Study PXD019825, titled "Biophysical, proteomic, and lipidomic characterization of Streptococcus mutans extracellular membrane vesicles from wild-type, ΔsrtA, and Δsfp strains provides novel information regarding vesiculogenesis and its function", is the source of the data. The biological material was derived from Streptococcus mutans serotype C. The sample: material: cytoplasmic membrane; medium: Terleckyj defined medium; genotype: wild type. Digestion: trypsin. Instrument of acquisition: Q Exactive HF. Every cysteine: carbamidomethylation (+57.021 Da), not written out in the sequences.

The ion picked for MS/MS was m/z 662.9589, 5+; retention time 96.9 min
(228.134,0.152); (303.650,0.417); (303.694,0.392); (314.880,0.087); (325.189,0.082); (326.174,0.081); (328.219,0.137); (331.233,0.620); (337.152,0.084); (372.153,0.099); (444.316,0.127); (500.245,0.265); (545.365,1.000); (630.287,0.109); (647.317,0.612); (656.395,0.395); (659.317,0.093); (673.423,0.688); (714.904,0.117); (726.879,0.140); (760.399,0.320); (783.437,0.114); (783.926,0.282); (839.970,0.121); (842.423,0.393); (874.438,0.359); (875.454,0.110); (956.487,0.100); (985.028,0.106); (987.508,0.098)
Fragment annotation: 331.233 (y3+), 444.316 (y4+), 545.365 (y5+), 673.423 (y6+), 500.245 (b4+), 647.317 (b5+), 760.399 (b6+), 874.438 (b7+), 726.879 (b12++), 839.970 (b14++), 842.423 (b22+++), 956.487 (b25+++), 656.395 (y6-NH3+), 985.028 (y18-H2O++), 630.287 (b5-NH3+), 228.134 (internal IN), 372.153 (internal NQE)
Likeliest peptide: KNQEFINIVTHQLLQSGKSDEDIQTILAK, 0.90
Precursor mass error: +0.4 ppm | Intensity explained: 73% | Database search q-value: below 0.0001 | Source protein: DUF1129 domain-containing protein (IGS65_009185, A0AAX1K249) | Location: 9-37 | Stretches of unproven order: K1-E4, I8-Q12, Q15-D22, L27-K29